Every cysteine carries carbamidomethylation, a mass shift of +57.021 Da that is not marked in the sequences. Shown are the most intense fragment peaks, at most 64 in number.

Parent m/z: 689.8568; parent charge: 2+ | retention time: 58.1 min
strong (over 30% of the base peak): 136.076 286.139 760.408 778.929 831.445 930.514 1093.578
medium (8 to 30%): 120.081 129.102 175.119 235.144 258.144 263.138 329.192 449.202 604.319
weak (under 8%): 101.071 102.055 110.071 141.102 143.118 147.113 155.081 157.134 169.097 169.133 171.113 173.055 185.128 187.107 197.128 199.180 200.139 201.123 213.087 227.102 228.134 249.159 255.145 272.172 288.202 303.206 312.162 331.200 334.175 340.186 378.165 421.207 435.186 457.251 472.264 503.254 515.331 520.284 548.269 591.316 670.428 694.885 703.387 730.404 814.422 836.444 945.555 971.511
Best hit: DGIYVAGVFQGPR (99%)
Chemical formula: C63H95N17O18
Calculated mass: 1377.7041 Da
Error: -3.7 ppm
Measured neutral mass: 1377.699 Da
Order not shown by the fragments: D1-G2
Fragment matches:
831.445 y8
286.139 b3
760.408 y7
136.076 immonium Y
930.514 y9
1093.578 y10
120.081 immonium F
235.144 int YV-CO
604.319 y5
449.202 b4
258.144 a3
175.119 y1
329.192 y3
263.138 int YV
703.387 y6
334.175 int GIY
228.134 int VAG
143.118 int GI-CO
457.251 y4
272.172 y2
171.113 int GI
173.055 b2
421.207 a4
255.145 y2-NH3
814.422 y8-NH3
548.269 b5
101.071 immonium Q
155.081 int GP

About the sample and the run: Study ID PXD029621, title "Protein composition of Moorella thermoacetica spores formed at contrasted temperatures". The sample analysed here came from Moorella thermoacetica ATCC 39073. Sample details: strain: ATCC 39073; material: spores; treatment: sporulation at 55 °C; medium: meat liver agar; extract: total spore protein extract. Digestion protease: trypsin. The measurements used Exactive Plus as the mass spectrometer and HCD for fragmentation.